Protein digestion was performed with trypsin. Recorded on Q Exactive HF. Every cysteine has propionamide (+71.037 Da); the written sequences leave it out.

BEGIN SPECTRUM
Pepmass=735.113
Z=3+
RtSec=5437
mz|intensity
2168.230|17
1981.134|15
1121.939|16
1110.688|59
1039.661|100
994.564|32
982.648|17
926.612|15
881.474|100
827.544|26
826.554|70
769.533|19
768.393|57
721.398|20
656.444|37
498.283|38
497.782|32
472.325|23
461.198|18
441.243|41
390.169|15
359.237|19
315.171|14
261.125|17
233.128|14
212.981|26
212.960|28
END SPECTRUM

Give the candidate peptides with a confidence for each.
1. M(ox)LEAPPLLLVAGGVGLALLALR: 99%

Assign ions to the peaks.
{"881.474": "b8", "1039.661": "y11", "826.554": "y8", "1110.688": "y12", "768.393": "b7", "656.444": "y6", "994.564": "b9", "472.325": "y4", "769.533": "y7", "359.237": "y3", "461.198": "b4", "261.125": "b2", "982.648": "y10", "390.169": "b3", "233.128": "a2"}

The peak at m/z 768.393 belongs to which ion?
At m/z 768.393: b7, corresponding to the first 7 residues (MLEAPPL), charge 1+.

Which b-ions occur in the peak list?
b2, b3, b4, b7, b8 and b9.

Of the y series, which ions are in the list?
y3, y4, y6, y7, y8, y10, y11 and y12.